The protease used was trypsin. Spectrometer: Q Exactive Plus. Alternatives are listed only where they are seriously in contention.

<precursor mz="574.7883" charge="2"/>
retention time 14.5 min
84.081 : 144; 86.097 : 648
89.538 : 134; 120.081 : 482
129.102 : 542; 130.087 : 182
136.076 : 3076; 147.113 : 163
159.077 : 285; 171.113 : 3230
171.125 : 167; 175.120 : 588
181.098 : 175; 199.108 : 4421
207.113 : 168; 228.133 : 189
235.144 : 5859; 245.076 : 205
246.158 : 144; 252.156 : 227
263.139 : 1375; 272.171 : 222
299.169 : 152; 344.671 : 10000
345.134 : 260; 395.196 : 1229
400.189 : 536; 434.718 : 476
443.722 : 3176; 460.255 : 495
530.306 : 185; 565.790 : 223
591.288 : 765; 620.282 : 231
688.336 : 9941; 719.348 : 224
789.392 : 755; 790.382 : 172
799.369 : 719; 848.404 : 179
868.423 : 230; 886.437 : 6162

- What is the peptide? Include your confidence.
  YVPTPGGQSSR
Confidence: 99%

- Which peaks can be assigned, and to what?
  y1 = 175.120, y6 = 591.288, y7 = 688.336, y7 2+ = 344.671, y8 = 789.392, y8 2+ = 395.196, y9 = 886.437, y9 2+ = 443.722, b2 = 263.139, y9-H2O = 868.423, y9-H2O 2+ = 434.718, a2 = 235.144, internal-PT-CO = 171.113, internal-PT-H2O = 181.098, internal-PT = 199.108, imm Y = 136.076

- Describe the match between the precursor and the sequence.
  Error in ppm: -0.1 (calculated m/z 574.7884).

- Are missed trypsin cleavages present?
  It has none.

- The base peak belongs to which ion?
  The identity of the m/z 344.671 peak is y7 2+: the last 7 residues (PGGQSSR), charge 2+.

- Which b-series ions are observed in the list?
  b2.